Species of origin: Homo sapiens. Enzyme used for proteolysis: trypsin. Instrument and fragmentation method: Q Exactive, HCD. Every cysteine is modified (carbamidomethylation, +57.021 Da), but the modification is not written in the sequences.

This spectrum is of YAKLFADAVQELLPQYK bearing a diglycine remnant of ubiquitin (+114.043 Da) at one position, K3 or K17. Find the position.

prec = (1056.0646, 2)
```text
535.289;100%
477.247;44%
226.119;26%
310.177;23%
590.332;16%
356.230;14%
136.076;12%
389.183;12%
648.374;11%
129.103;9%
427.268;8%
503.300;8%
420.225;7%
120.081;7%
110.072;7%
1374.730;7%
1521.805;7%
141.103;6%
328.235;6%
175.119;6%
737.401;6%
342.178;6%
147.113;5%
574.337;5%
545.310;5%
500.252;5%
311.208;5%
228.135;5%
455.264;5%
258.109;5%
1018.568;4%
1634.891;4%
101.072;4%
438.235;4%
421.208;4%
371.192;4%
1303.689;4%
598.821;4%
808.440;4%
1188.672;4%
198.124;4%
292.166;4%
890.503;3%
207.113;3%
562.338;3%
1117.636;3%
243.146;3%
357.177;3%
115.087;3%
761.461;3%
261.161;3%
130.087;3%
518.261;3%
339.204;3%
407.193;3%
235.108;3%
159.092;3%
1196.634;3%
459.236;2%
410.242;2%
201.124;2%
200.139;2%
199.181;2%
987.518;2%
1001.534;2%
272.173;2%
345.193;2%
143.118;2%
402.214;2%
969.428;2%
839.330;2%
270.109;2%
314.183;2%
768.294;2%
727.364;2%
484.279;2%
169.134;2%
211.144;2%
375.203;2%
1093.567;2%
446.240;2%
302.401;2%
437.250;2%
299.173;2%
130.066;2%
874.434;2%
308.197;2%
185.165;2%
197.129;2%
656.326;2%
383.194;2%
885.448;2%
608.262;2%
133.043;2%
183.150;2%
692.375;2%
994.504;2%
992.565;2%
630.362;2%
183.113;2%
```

YAK(+114.04)LFADAVQELLPQYK, with K3 as the site. With the modification on K3 there is a fit to y(2) at 310.177, b(3) at 477.247 and y(4) at 535.289; with it on K17 there is not.

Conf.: 0.99
What each peak is:
- 147.113: y(1)
- 310.177: y(2)
- 438.235: y(3)
- 535.289: y(4)
- 648.374: y(5)
- 761.461: y(6)
- 890.503: y(7)
- 1018.568: y(8)
- 1117.636: y(9)
- 1188.672: y(10)
- 1303.689: y(11)
- 1374.730: y(12)
- 1521.805: y(13)
- 1634.891: y(14)
- 235.108: b(2)
- 477.247: b(3)
- 590.332: b(4)
- 737.401: b(5)
- 808.440: b(6)
- 994.504: b(8)
- 1093.567: b(9)
- 129.103: y(1)-H2O
- 130.087: y(1)-NH3
- 292.166: y(2)-H2O
- 420.225: y(3)-H2O
- 421.208: y(3)-NH3
- 518.261: y(4)-NH3
- 1001.534: y(8)-NH3
- 459.236: b(3)-H2O
- 207.113: a(2)
- 562.338: a(4)
- 183.150: int LP-CO
- 198.124: int PQ-CO
- 200.139: int VQ-CO
- 211.144: int LP
- 226.119: int PQ
- 228.135: int VQ
- 258.109: int QE
- 261.161: int LF
- 299.173: int AVQ
- 314.183: int AK(+114.04)
- 328.235: int K(+114.04)L-CO
- 339.204: int LPQ
- 356.230: int K(+114.04)L
- 357.177: int VQE
- 371.192: int QEL
- 389.183: int PQY
- 427.268: int AK(+114.04)L
- 484.279: int QELL
- 503.300: int K(+114.04)LF
- 574.337: int AK(+114.04)LF
- 101.072: imm. Q
- 120.081: imm. F
- 136.076: imm. Y